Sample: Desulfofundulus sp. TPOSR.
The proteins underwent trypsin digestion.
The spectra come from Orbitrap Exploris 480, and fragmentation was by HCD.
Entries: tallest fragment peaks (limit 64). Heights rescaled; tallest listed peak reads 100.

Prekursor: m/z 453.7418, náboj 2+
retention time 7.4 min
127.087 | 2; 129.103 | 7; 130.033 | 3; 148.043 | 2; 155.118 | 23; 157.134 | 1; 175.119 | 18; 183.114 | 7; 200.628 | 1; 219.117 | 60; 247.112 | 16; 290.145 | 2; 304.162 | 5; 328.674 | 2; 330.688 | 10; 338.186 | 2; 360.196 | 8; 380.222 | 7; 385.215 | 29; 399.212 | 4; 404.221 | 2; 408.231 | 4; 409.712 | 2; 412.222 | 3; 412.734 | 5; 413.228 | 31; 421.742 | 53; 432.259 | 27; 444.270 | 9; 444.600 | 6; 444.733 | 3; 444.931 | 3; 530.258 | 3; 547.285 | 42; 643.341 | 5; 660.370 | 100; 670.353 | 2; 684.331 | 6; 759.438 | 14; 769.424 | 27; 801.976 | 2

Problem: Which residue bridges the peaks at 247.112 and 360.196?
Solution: Peak-to-peak difference 113.084; matches leucine or isoleucine (L/I), residue mass 113.084.

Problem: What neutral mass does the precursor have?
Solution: Take the m/z, subtract 1.00728, multiply what remains by 2, and you get 905.469 Da.

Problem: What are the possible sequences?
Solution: M(ox)VLDKER
P(correct): 0.99
Not ruled out: none

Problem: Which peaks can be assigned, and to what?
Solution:
y5: 660.370
a2: 219.117
precursor-CH4SO++: 421.742
y4: 547.285
y3: 432.259
y1: 175.119
b2: 247.112
y6: 759.438
y5++: 330.688
b3: 360.196
y6++: 380.222
b2-CH4SO: 183.114
y5-NH3: 643.341
y2: 304.162
precursor-H2O++: 444.733
y4-NH3: 530.258

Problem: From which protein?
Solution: Adenylyl-sulfate reductase subunit beta (aprB, A0A6N7ISW7, Desulfofundulus thermobenzoicus), residues 30 to 36 (shared; other genes: 1).

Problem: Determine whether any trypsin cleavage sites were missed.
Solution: Cleavage did not occur after K5; the total is 1.

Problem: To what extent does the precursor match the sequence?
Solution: The deviation from the calculated m/z of 453.7393 is +5.5 ppm.